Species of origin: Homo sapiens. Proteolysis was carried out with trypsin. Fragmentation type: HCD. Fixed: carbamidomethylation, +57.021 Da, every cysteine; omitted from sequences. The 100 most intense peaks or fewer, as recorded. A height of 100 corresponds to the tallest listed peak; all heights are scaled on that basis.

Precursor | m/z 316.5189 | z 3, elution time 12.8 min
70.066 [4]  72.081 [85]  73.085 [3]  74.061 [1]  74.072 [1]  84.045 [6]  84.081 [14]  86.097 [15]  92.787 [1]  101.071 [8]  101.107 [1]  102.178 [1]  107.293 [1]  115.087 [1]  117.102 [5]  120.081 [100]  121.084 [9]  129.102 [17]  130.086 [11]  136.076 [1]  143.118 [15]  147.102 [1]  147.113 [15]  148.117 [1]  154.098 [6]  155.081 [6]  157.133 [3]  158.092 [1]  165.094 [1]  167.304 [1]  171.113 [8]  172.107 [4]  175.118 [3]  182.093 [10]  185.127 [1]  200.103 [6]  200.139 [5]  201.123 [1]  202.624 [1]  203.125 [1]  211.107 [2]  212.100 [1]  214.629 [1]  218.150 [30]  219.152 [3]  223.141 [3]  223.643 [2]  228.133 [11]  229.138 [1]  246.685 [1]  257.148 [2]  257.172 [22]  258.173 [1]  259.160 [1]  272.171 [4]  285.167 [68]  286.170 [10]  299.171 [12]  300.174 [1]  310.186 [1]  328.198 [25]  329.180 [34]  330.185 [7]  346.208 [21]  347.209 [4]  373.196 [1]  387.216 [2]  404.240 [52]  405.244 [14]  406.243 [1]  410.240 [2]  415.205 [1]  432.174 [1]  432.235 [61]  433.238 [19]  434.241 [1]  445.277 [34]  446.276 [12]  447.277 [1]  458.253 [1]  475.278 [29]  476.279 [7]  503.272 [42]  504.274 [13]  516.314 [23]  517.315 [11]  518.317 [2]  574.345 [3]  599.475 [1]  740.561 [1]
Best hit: R(me)GGFAVQAK
Conf.: 99%
Competing matches: -
Error: +0.0 ppm
Explained intensity: 91%
Bond coverage: 6 of 8
Organism: Homo sapiens
Measured neutral mass: 946.535 Da
Order not fixed by the main ion series: R1-G3
Ions assigned:
147.11: y1
74.06: y1(2+)
218.15: y2
346.21: y3
445.28: y4
223.14: y4(2+)
516.31: y5
285.17: b3
432.24: b4
503.27: b5
129.10: y1-H2O
130.09: y1-NH3
200.14: y2-H2O
201.12: y2-NH3
328.20: y3-H2O
329.18: y3-NH3
165.09: y3-NH3(2+)
214.63: y4-NH3(2+)
415.21: b4-NH3
257.17: a3
404.24: a4
475.28: a5
143.12: int AV-CO
171.11: int AV
172.11: int QA-CO
200.10: int QA
228.13: int VQ
299.17: int AVQ
72.08: V immonium
84.05: Q-NH3 immonium
84.08: K-NH3 immonium
101.07: Q immonium
101.11: K immonium
120.08: F immonium
73.09: V immonium isotope
121.08: F immonium isotope
148.12: y1 isotope
219.15: y2 isotope
223.64: y4(2+) isotope
229.14: int VQ isotope
258.17: a3 isotope
286.17: b3 isotope
300.17: int AVQ isotope
330.19: y3-NH3 isotope
347.21: y3 isotope
405.24: a4 isotope
433.24: b4 isotope
434.24: b4 2nd isotope
446.28: y4 isotope
447.28: y4 2nd isotope
476.28: a5 isotope
504.27: b5 isotope
517.32: y5 isotope
518.32: y5 2nd isotope